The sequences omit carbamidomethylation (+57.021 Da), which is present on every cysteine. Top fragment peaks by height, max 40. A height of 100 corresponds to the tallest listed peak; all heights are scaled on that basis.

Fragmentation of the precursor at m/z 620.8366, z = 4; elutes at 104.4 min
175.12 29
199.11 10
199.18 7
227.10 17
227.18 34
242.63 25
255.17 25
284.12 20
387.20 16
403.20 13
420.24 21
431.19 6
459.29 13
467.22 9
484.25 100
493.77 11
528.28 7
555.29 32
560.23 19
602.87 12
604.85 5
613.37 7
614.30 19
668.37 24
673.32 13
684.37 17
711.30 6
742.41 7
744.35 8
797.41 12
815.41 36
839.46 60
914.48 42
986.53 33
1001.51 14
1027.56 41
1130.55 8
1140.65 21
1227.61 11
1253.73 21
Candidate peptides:
- KGDLNVGMVLILPEGFELAPPDR: confident, 99%
PTMs: none
Precursor mass error: +1.1 ppm
Matched intensity: 73%
Bonds covered: 15 of 22
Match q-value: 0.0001
Protein match: Cytochrome f (petA, P23577)
Matched peaks: y1 at 175.12 | b4-NH3²⁺ at 199.11 | internal LI-CO at 199.18 | internal PE at 227.10 | internal LI at 227.18 | y4²⁺ at 242.63 | b3-NH3 at 284.12 | y3 at 387.20 | internal PEGF at 431.19 | y4-NH3 at 467.22 | y4 at 484.25 | b5 at 528.28 | y5 at 555.29 | internal PEGFE at 560.23 | y11²⁺ at 614.30 | y6 at 668.37 | internal PEGFEL at 673.32 | b7 at 684.37 | y7 at 797.41 | b8 at 815.41 | b9 at 914.48 | y9 at 1001.51 | b10 at 1027.56 | y10 at 1130.55 | b11 at 1140.65 | y11 at 1227.61 | b12 at 1253.73

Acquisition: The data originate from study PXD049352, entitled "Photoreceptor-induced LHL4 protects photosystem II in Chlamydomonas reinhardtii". Sample origin: Chlamydomonas reinhardtii. The study examines how the LHC-like protein LHL4, induced by UV-B and blue light photoreceptor signalling in Chlamydomonas reinhardtii, protects photosystem II under light stress. Crosslinking mass spectrometry was applied to LHL4-containing blue native gel bands from thylakoids to map its interaction with monomeric photosystem II core complexes. The sample was digested using trypsin. The mass spectrometer used for acquisition was Orbitrap Exploris 480.